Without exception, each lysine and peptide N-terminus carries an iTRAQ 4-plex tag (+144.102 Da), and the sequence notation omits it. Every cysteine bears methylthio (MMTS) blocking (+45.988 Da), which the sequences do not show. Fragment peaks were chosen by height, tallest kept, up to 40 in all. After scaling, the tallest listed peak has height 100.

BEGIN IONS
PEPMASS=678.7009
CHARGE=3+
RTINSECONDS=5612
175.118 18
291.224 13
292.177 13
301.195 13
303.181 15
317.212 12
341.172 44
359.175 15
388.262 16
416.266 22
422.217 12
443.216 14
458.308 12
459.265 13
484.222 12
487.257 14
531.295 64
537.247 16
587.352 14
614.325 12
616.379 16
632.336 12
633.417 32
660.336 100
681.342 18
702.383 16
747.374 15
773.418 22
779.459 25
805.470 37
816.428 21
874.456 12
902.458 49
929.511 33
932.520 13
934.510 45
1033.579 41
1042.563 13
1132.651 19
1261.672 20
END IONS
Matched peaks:
m/z 175.118: y1
m/z 633.417: y4
m/z 317.212: y4^2
m/z 805.470: y6
m/z 934.510: y7
m/z 1033.579: y8
m/z 1132.651: y9
m/z 1261.672: y10
m/z 303.181: b2
m/z 416.266: b3
m/z 531.295: b4
m/z 660.336: b5
m/z 773.418: b6
m/z 902.458: b7
m/z 616.379: y4-NH3
m/z 388.262: a3
m/z 632.336: a5
Best match: SAIDEIEVVEGDSKVR
Posterior probability: 0.99
Formula: C81[13C]6H148N22[15N]2O31
Calculated mass: 2033.0884 Da
Precursor mass error: -3.7 ppm
Matched intensity: 59%
Bond coverage: 11 of 15
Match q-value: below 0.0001
Taxon: Acidithiobacillus ferrooxidans
Neutral mass: 2033.081 Da

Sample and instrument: Taxonomy: Acidithiobacillus ferrooxidans ATCC 53993. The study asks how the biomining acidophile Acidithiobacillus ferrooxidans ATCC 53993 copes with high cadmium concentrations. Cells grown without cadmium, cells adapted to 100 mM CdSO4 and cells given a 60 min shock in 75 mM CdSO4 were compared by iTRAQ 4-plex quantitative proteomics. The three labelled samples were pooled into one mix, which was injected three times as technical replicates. Sample details: strain: ATCC 53993; material: cells; itraq mix: control (114), adapted to 100 mM CdSO4 (115), 60 min shock in 75 mM CdSO4 (116). Protein digestion was performed with trypsin. Note that the instrument was TripleTOF 5600.